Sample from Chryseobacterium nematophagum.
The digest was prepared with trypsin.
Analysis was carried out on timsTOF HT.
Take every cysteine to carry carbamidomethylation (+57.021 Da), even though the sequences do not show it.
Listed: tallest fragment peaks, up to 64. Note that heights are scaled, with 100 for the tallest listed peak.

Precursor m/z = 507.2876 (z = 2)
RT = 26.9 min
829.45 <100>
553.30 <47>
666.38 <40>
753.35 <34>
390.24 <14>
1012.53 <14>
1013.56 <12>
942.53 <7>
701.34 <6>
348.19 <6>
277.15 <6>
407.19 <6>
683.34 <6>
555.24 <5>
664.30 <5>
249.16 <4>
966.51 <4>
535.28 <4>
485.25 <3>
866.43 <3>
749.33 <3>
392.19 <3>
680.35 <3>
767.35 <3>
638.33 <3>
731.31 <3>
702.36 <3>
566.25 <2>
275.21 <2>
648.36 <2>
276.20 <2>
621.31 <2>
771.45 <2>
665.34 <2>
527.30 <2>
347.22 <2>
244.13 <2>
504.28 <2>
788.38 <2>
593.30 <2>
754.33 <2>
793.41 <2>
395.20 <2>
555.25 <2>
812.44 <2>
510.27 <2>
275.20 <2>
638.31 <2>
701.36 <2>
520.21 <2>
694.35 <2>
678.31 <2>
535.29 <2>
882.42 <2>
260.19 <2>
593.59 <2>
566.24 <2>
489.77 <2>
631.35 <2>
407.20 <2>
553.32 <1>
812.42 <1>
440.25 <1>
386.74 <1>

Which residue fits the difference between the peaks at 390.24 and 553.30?
The residue matching the gap of 163.06 is tyrosine (Y), residue mass 163.06.

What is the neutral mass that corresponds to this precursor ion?
Mass (neutral) 1012.561 Da, computed as (m/z − 1.00728) × 2.

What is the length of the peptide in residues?
8 residues long.

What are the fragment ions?
829.45 = y6; 553.30 = y4; 666.38 = y5; 390.24 = y3; 1013.56 = precursor; 942.53 = y7; 348.19 = b3; 277.15 = y4 2+; 407.19 = internal YDK; 555.24 = internal YLYD; 275.21 = y2; 648.36 = y5-H2O; 244.13 = internal DK; 535.29 = y4-H2O; 812.42 = y6-NH3

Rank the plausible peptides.
AIYLYDKK [confident]

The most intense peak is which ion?
The ion y6 gives the peak at m/z 829.45; it corresponds to the last 6 residues (YLYDKK), charge 1+.

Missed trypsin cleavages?
Cleavage did not occur after K7; the total is 1.

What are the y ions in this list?
y2, y3, y4, y5, y6 and y7.

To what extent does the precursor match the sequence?
The error is +1.3 ppm relative to the theoretical m/z of 507.2869.